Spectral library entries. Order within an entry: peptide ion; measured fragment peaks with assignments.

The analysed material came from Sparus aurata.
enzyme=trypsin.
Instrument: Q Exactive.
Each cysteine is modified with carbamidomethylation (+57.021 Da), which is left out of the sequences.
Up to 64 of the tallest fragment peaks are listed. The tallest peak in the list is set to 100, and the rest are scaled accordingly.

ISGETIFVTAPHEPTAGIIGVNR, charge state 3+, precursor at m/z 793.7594
```
- [997.575,100] <y10>
- [686.395,58]
- [201.122,56] <b2>
- [1360.729,55] <y13>
- [789.422,55]
- [788.413,54]
- [680.867,43] <y13++>
- [242.149,42] <internal-AGI>
- [964.486,37]
- [235.118,36]
- [175.118,35] <y1>
- [173.128,33] <a2>
- [889.976,31] <y17++>
- [237.122,30]
- [235.106,27]
- [692.357,26]
- [936.495,26]
- [633.338,23]
- [312.154,22]
- [470.222,21] <b5-H2O>
- [229.117,21]
- [364.160,20] <internal-PHE>
- [185.091,20]
- [1454.604,20]
- [187.143,20]
- [197.127,19]
- [249.159,19]
- [1126.613,18] <y11>
- [1133.587,18] <y22++>
- [1004.484,18]
- [903.435,18]
- [724.363,17]
- [357.139,16]
- [1316.550,16]
- [996.532,16] <b20++>
- [225.122,16]
- [1167.554,16]
- [761.412,16]
- [265.117,16]
- [272.105,16]
- [394.709,15]
- [816.446,15] <y16++>
- [267.107,15]
- [1077.566,14]
- [240.133,14] <b3-H2O>
- [185.163,14]
- [187.070,14]
- [698.314,14]
- [1243.576,14]
- [214.117,14]
- [169.096,14]
- [171.112,14]
- [812.331,14]
- [1532.807,14] <y15>
- [1019.459,14]
- [514.771,14]
- [394.158,13]
- [622.328,13]
- [948.518,13]
- [246.180,13]
- [243.108,13]
- [183.112,13] <b2-H2O>
- [946.517,13] <y18++>
- [200.138,12]
```
Confidence: confident, 99%

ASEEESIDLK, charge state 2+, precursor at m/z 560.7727
```
- [86.096,100] <imm L/I>
- [102.055,81] <imm E>
- [175.118,51]
- [260.195,48] <y2>
- [131.081,46] <a2>
- [217.080,46]
- [159.075,46] <b2>
- [147.112,45] <y1>
- [189.086,43]
- [833.417,41] <y7>
- [84.044,41] <imm E-H2O>
- [375.221,37] <y3>
- [129.101,35] <y1-H2O>
- [133.042,34]
- [575.336,33] <y5>
- [84.081,32] <imm K-NH3>
- [905.445,32]
- [704.377,30] <y6>
- [630.389,28]
- [171.075,27]
- [185.164,25]
- [745.414,25]
- [141.065,25] <b2-H2O>
- [232.139,24]
- [101.071,22]
- [226.117,22]
- [270.107,22] <b3-H2O>
- [199.070,22]
- [136.075,21]
- [130.086,20] <y1-NH3>
- [129.065,20]
- [241.080,19]
- [178.063,18]
- [832.447,17]
- [289.094,16]
- [120.080,16]
- [110.071,15]
- [143.117,14]
- [276.063,14]
- [259.090,14]
- [737.449,13]
- [113.071,13]
- [962.461,13] <y8>
- [288.201,13]
- [316.148,12] <internal-SID>
- [213.085,12]
- [201.122,11]
- [345.224,11]
- [171.112,11]
- [83.060,11]
- [591.305,10]
- [213.158,10]
- [231.096,10]
- [173.127,10]
- [719.364,10]
- [675.854,9]
- [401.284,9]
- [815.408,9] <y7-H2O>
- [788.362,9]
- [346.121,9] <internal-SEE>
- [458.306,9]
- [488.304,8] <y4>
- [87.055,8]
- [740.376,8]
```
Confidence: confident, 99%

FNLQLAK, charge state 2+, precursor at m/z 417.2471
```
- [86.097,100] <imm L/I>
- [120.080,45] <imm F>
- [72.081,26]
- [129.102,17] <y1-H2O>
- [143.117,17]
- [70.066,16]
- [147.112,13] <y1>
- [84.081,13] <imm K-NH3>
- [110.071,9]
- [175.118,8]
- [136.075,8]
- [721.383,8]
- [130.086,7] <y1-NH3>
- [171.112,7]
- [84.045,6] <imm Q-NH3>
- [218.149,5] <y2>
- [157.133,5] <internal-LA-CO>
- [102.055,5]
- [331.232,5] <y3>
- [201.122,4] <y2-NH3>
- [260.196,4]
- [101.071,4] <imm Q>
- [60.045,4]
- [104.053,4]
- [217.096,4]
- [87.055,4] <imm N>
- [173.128,4]
- [88.039,3]
- [74.060,3]
- [199.179,3]
- [242.148,3] <internal-LQ>
- [262.117,3] <b2>
- [375.203,2] <b3>
- [159.091,2]
- [664.362,2]
- [185.128,2] <internal-LA>
- [572.373,2] <y5>
- [261.155,2]
- [251.149,2]
- [60.056,2]
- [235.106,2]
- [200.138,2] <y2-H2O>
- [661.392,2]
- [228.133,2] <internal-NL>
- [686.414,2] <y6>
- [69.070,2]
- [75.056,2]
- [391.159,2]
- [460.273,2]
- [183.112,2]
- [115.086,2]
- [442.264,1] <y4-NH3>
- [183.148,1]
- [370.230,1]
- [112.087,1]
- [129.065,1]
- [245.090,1] <b2-NH3>
- [185.164,1]
- [205.096,1]
- [171.148,1]
- [215.138,1]
- [157.060,1]
- [334.137,1]
- [476.247,1]
```
Confidence: confident, 99%

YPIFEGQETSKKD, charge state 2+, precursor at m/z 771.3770
```
- [129.102,100]
- [261.122,93] <b2>
- [1168.539,88] <y10>
- [689.843,76] <y12++>
- [136.075,62] <imm Y>
- [233.127,58] <a2>
- [183.148,58] <internal-PI-CO>
- [262.138,51] <y2>
- [1021.473,46] <y9>
- [1200.603,43]
- [892.434,38] <y8>
- [1281.624,38] <y11>
- [1035.499,34]
- [211.143,33] <internal-PI>
- [374.205,29] <b3>
- [358.210,24] <internal-PIF>
- [147.112,20]
- [390.233,19] <y3>
- [272.174,17]
- [120.080,17] <imm F>
- [762.366,16] <precursor-H2O++>
- [785.836,15]
- [175.118,15]
- [907.407,15]
- [493.277,14] <a4>
- [245.111,13] <y2-NH3>
- [578.308,13] <y5>
- [623.326,13]
- [442.030,12]
- [282.898,12]
- [1097.552,11]
- [110.502,11]
- [198.086,11]
- [233.164,11]
- [196.448,11]
- [874.438,11]
- [216.133,11] <internal-SK>
- [477.267,11] <y4>
- [216.097,11]
- [829.349,10]
- [707.348,10]
- [159.091,10]
- [282.884,10]
- [695.846,10] <b12-H2O++>
- [487.253,10] <internal-PIFE>
- [144.329,9]
- [1148.581,9]
- [705.353,9] <b12++ iso1>
- [888.440,9]
- [836.396,9]
- [521.273,9] <b4>
- [315.164,9]
- [1003.454,9] <y9-H2O>
- [584.772,9] <y10++>
- [255.148,8]
- [704.854,8] <b12++>
- [278.152,8]
- [759.391,8]
- [110.071,8]
- [632.318,8]
- [801.373,8]
- [969.689,8]
- [181.096,7]
- [1051.537,7]
```
Confidence: confident, 99%